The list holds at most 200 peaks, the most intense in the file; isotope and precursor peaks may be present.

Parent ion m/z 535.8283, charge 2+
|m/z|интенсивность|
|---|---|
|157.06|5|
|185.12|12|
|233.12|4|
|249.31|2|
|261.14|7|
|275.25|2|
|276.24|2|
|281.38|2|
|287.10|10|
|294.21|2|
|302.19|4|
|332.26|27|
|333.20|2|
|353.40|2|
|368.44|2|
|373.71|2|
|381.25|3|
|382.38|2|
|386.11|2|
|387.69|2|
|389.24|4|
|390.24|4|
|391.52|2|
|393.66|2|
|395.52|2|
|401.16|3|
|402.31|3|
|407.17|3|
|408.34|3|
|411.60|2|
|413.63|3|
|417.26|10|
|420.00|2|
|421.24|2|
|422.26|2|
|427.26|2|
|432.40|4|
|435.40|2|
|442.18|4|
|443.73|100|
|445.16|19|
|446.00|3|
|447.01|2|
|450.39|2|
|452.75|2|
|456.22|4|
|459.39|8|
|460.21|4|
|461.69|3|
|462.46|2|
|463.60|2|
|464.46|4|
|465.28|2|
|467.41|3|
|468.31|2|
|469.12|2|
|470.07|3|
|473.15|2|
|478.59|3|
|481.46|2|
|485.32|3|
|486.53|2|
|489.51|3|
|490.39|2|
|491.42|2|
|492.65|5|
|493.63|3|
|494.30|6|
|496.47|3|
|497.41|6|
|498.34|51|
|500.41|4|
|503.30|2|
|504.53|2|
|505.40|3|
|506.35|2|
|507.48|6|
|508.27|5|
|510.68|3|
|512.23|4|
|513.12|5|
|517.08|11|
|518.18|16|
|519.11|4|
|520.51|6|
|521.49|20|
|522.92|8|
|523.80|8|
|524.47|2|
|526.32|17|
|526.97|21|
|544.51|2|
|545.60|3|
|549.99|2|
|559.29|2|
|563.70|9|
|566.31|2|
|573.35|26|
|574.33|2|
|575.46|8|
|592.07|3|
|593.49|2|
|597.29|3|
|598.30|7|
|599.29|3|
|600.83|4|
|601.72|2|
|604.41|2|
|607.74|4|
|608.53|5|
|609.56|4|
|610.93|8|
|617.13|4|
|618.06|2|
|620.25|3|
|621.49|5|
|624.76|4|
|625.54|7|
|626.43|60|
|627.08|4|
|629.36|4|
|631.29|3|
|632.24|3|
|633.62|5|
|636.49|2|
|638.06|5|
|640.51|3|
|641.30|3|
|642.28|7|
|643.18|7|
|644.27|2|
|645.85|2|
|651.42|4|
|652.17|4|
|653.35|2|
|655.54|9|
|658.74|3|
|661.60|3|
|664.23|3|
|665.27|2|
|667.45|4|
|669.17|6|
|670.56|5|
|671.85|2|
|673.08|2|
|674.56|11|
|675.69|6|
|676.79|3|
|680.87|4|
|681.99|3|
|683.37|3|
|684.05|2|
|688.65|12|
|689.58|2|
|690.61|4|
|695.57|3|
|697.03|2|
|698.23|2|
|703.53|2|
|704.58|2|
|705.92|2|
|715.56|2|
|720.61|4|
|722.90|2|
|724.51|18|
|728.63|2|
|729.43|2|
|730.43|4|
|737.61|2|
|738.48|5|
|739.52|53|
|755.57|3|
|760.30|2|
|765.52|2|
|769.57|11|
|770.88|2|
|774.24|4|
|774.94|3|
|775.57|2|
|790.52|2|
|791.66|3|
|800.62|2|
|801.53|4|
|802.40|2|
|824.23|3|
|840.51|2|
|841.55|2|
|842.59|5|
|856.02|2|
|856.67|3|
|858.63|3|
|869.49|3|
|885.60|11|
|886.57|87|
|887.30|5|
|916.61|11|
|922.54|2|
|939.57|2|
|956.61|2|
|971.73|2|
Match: ALFLQPVFK[+8.0142], almost certain, 99%
Modifications: a heavy SILAC label on K9 | Molecular formula: C48[13C]6H83N9[15N]2O11 | Calculated mass: 1069.6416 Da | Intensity explained: 39% | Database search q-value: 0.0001 | Observed mass: 1069.642 Da
Matched peaks:
185.12 → b2
302.19 → y2
332.26 → b3
443.73 → y7^2
498.34 → y4
526.97 → parent-H2O^2
573.35 → b5
574.33 → b5 13C
626.43 → y5
739.52 → y6
769.57 → b7
886.57 → y7
916.61 → b8

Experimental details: Sample: Staphylococcus aureus subsp. aureus str. Newman. The sample was digested using trypsin. Fragmentation = CID. Fragment m/z values are accurate only to about 0.5.